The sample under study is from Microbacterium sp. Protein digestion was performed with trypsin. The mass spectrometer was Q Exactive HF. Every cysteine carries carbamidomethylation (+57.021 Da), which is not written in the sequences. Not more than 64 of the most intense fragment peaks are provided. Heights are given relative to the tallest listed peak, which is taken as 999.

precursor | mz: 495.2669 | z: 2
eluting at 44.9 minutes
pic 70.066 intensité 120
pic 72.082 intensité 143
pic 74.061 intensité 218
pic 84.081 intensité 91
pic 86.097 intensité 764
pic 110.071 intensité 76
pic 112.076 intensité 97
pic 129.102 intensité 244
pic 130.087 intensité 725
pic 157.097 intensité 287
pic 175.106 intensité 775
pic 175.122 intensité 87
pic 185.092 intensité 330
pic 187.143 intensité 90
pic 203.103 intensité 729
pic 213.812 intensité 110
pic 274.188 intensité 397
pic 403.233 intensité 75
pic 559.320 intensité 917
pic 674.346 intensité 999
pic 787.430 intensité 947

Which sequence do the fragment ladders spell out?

The precursor has m/z 495.2669 and charge 2+, which gives a neutral mass of 988.519 Da.

y ions in order from the C-terminus, measured from water plus a proton (19.018):
y1 175.122: +156.104 = R
y2 274.188: +99.066 = V
y3 403.233: +129.045 = E
y ion 559.320: +156.087 = a gap that could be R, or G + V
y ion 674.346: +115.026 = D
y ion 787.430: +113.084 = L/I
MH+ exceeds the last y ion by 202.10, corresponding to a gap that could be A + M, or T + T

These steps get as far as [202.10 Da]LD[156.087 Da]EVR, leaving the gaps open. L stands for leucine or isoleucine, which have the same mass.

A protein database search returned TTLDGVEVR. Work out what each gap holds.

202.10: TT, 202.095 by calculation
156.087: GV, 156.090 by calculation
Its calculated mass is 988.519 Da, and the precursor gives 988.519.

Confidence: very high
Fragment matches: y1 (175.122); y2 (274.188); y3 (403.233); y5 (559.320); y6 (674.346); y7 (787.430); b2 (203.103); b2-H2O (185.092); a1 (74.061); a2 (175.106); GV-CO internal (129.102); GV internal (157.097); Imm-V (72.082); Imm-L/I (86.097)